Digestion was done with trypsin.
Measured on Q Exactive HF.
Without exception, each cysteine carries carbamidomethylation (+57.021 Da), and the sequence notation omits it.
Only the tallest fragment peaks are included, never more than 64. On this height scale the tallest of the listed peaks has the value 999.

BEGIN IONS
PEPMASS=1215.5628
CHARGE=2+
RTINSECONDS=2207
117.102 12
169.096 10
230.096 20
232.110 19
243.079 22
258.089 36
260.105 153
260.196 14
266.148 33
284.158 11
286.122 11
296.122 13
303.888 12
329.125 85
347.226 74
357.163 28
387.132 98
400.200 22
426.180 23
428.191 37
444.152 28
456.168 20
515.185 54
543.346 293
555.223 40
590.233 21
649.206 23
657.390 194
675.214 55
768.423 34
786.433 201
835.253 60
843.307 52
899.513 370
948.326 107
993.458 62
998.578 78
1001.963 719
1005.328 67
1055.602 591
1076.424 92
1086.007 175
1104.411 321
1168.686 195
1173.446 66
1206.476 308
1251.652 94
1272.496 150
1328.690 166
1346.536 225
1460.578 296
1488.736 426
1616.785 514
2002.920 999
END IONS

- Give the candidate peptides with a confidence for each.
    VCPAPCEGACCLGVIENPVSIK (99%)

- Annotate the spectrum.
  internal-PA (169.096) | internal-CP-CO (230.096) | a2 (232.110) | internal-CP (258.089) | b2 (260.105) | y2 (260.196) | internal-PAP (266.148) | internal-PVS (284.158) | internal-CPA (329.125) | y3 (347.226) | internal-PCE (387.132) | a4 (400.200) | internal-CPAP (426.180) | b4 (428.191) | internal-PCEG (444.152) | internal-PCEGA (515.185) | y5 (543.346) | internal-PAPCE (555.223) | y6 (657.390) | internal-PCEGAC (675.214) | y7-H2O (768.423) | y7 (786.433) | y8 (899.513) | y18-NH3++ (993.458) | y9 (998.578) | y18++ (1001.963) | y10 (1055.602) | y20++ (1086.007) | y11 (1168.686) | y13 (1488.736) | y15 (1616.785) | y18 (2002.920)

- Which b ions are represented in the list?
  b2 and b4.